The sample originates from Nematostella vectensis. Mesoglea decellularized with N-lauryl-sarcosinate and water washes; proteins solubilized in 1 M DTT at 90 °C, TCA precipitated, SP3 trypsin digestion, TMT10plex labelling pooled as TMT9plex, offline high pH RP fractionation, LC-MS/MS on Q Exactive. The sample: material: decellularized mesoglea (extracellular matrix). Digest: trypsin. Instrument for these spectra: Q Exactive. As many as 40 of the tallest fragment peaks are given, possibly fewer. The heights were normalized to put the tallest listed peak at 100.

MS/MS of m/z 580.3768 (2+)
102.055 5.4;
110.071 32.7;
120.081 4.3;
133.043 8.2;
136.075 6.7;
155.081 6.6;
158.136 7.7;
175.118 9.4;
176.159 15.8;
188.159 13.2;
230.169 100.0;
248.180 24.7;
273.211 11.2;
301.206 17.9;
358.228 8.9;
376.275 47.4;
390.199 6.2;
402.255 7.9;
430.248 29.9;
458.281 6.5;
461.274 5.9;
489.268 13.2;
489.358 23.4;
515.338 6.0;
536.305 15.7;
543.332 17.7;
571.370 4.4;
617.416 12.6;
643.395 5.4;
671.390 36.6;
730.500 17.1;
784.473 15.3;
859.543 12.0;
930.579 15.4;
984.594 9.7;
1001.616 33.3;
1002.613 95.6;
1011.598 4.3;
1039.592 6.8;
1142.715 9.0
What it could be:
1. [+229.1629]-AIEGAIK[+229.1629] (confidence 35%)
2. [+229.1629]-ALEGALK[+229.1629] (confidence 35%)
3. [+229.1629]-AEIGAIK[+229.1629] (confidence 15%)
Explained peaks for the first candidate:
| m/z | ion |
|---|---|
| 376.275 | y1 |
| 489.358 | y2 |
| 617.416 | y4 |
| 859.543 | y6 |
| 301.206 | b1 |
| 543.332 | b3 |
| 671.390 | b5 |
| 784.473 | b6 |
| 273.211 | a1 |
| 515.338 | a3 |
| 643.395 | a5 |
| 571.370 | precursor-H2O++ |
| 102.055 | Imm-E |
| 230.169 | intact tag |